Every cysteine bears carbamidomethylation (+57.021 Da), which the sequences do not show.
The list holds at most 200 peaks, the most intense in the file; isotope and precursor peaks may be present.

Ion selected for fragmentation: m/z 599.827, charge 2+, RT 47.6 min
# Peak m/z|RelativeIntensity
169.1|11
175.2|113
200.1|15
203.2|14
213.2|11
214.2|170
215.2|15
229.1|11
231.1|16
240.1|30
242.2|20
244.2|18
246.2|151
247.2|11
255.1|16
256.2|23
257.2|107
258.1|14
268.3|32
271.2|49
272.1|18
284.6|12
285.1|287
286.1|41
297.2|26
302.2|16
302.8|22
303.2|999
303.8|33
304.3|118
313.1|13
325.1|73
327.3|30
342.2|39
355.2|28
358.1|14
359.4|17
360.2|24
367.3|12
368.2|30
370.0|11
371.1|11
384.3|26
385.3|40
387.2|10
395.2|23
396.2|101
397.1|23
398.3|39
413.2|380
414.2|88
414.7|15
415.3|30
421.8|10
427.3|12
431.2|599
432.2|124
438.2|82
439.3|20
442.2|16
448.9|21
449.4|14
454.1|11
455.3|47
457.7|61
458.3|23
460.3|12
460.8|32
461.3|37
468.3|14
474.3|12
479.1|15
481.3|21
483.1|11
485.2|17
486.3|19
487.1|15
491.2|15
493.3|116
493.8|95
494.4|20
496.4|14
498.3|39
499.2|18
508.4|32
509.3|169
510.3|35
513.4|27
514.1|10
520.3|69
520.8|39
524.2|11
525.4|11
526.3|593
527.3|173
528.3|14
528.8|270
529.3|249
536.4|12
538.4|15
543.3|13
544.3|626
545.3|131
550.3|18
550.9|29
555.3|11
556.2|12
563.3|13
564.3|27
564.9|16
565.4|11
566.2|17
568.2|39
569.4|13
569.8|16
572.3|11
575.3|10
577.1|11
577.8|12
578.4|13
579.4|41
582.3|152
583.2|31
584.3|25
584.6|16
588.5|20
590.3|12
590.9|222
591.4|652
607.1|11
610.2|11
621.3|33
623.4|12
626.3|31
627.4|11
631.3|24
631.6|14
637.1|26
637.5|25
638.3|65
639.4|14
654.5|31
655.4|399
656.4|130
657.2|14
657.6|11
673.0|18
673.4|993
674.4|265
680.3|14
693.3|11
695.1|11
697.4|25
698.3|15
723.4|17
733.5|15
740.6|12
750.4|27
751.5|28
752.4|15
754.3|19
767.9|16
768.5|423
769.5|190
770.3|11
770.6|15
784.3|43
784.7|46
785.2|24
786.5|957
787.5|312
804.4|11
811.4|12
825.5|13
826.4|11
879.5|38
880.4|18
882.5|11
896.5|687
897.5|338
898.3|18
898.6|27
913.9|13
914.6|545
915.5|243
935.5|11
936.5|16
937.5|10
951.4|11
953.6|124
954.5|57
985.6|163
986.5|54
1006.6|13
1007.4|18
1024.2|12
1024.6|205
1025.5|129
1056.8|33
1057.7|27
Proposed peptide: AAAAQLELQGAR
Assignment confidence: 99%
Alternative assignments: none found
PTMs: none
Molecular formula: C50H87N17O17
Monoisotopic mass: 1197.6466 Da
Bonds covered: 10 of 11
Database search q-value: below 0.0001
Protein: PH domain-containing protein (AB1Y20_002775, A0AB34JCS0)
Position in protein: 138-149
Protein's organism: Prymnesium parvum
Residues the ladder does not order: none
Explained peaks: y1 175.2; y2 246.2; y3 303.2; y4 431.2; y5 544.3; y6 673.4; y7 786.5; y8 914.6; y9 985.6; y9^2+ 493.3; y10^2+ 528.8; b3 214.2; b4 285.1; b5 413.2; b7 655.4; b8 768.5; b9 896.5; b10 953.6; b11 1024.6; b5-18 395.2; b5-17 396.2; b6-18 508.4; b6-17 509.3; b7-17 638.3; b8-18 750.4; b8-17 751.5; b9-17 879.5; a4 257.2; a5 385.3; a6 498.3; b6 or y5-18 526.3; precursor-18^2+ 590.9; b5-17 isotope 397.1; b5 isotope 414.2; y4 isotope 432.2; b6-17 isotope 510.3; y5 isotope 545.3; b7-17 isotope 639.4; y6 isotope 674.4; b8-17 isotope 752.4; y7 isotope 787.5; b9-17 isotope 880.4; b9 isotope 897.5; y8 isotope 915.5; b10 isotope 954.5; y9 isotope 986.5; b11 isotope 1025.5

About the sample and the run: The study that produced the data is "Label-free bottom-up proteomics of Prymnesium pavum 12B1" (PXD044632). Derived from Prymnesium parvum. Sample details: strain: 12B1; material: lyophilized cell pellet; extract: tryptic peptides (urea/SDS lysate). The sample was digested using trypsin. Measured on Orbitrap Fusion (CID). Fragment m/z values are accurate only to about 0.5.